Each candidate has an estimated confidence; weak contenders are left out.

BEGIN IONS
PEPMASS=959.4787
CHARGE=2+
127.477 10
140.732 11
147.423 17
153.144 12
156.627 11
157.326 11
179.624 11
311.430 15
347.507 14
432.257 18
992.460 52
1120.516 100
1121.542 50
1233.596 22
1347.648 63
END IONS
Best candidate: ISAGELNLGASEQTDERK [high]
PTMs: none | Elemental formula: C78H132N24O32 | Calculated monoisotopic mass: 1916.9439 Da | Backbone bonds with an ion: 5 of 17 | Protein: Peroxisomal targeting signal 1 receptor (LOC113491735, A0A7E5V8T5) | Species: Trichoplusia ni
Fragment ions:
y3: 432.257
y8: 992.460
y10: 1120.516
y11: 1233.596
y12: 1347.648

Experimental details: Species in the dataset: Spodoptera frugiperda and Trichoplusia ni. Experimental condition: strain: High Five; material: cells; extract: tryptic peptides, high pH reversed-phase prefractionated; method: MaxQuant Andromeda peak list, HCD FTMS. Peptides were produced with trypsin as the protease. Peaks come from MaxQuant's processed lists, in which most multiply charged fragments are given as 1+.